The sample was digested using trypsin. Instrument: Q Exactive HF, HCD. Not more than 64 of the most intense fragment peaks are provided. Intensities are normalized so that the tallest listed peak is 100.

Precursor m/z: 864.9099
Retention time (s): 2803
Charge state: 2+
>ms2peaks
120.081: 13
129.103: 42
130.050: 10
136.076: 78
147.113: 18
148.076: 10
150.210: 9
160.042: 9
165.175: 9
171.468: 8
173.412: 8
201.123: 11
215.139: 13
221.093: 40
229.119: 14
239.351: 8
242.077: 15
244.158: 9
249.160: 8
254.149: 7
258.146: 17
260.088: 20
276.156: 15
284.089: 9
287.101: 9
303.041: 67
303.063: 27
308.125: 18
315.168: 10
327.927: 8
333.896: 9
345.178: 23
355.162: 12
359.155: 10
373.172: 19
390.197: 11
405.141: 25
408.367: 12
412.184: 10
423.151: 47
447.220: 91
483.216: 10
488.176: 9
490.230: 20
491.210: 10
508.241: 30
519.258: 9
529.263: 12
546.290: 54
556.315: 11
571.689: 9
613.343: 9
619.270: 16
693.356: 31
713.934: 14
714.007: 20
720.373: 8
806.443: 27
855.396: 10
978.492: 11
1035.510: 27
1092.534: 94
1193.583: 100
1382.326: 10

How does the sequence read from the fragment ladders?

The precursor, m/z 864.9099 with charge state 2+, has neutral mass 1727.805 Da.

The y ladder begins at 19.018 (water plus a proton) and is read from the C-terminus:
y1 147.113: +128.095 = K
y2 276.156: +129.043 = E
y3 390.197: +114.041 = N
y4 447.220: +57.023 = G
y5 546.290: +99.070 = V
y6 693.356: +147.066 = F
y7 806.443: +113.087 = L/I
y9 978.492: +172.049 = a gap consistent with D + G
y10 1035.510: +57.018 = G
y11 1092.534: +57.024 = G
y12 1193.583: +101.049 = T
From: last y ion; to: whole peptide (MH+); difference: 535.23 = an unresolved gap

b series (read from the N-terminus; start 1.007, a proton):
b2 221.093: +220.086 = a gap consistent with G + Y
b3 308.125: +87.032 = S
b4 423.151: +115.026 = D

Across the two ladders, b 423.151 to the complement of y 1193.583: 113.09 = L/I

Putting the steps together: [220.086 Da]SDLTGG[172.049 Da]LFVGNEK. This is not a full sequence. Mass does not tell L from I, so L stands for either.

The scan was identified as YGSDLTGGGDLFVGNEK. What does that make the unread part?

YG weighs 220.085, for the gap of 220.086.
GD weighs 172.048, for the gap of 172.049.
Whole peptide: calculated 1727.800 Da, measured 1727.805.

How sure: 99%
What each peak is:
mz,ion
120.081,F immonium
129.103,y1-H2O+
136.076,Y immonium
147.113,y1+
201.123,internal DL-CO
215.139,internal LT
221.093,b2+
229.119,internal DL
242.077,internal GSD-H2O
258.146,y2-H2O+
260.088,internal GSD
276.156,y2+
287.101,internal GGGD
308.125,b3+
373.172,y3-NH3+
390.197,y3+
405.141,b4-H2O+
423.151,b4+
447.220,y4+
529.263,y5-NH3+
546.290,y5+
619.270,b6-H2O+
693.356,y6+
806.443,y7+
978.492,y9+
1035.510,y10+
1092.534,y11+
1193.583,y12+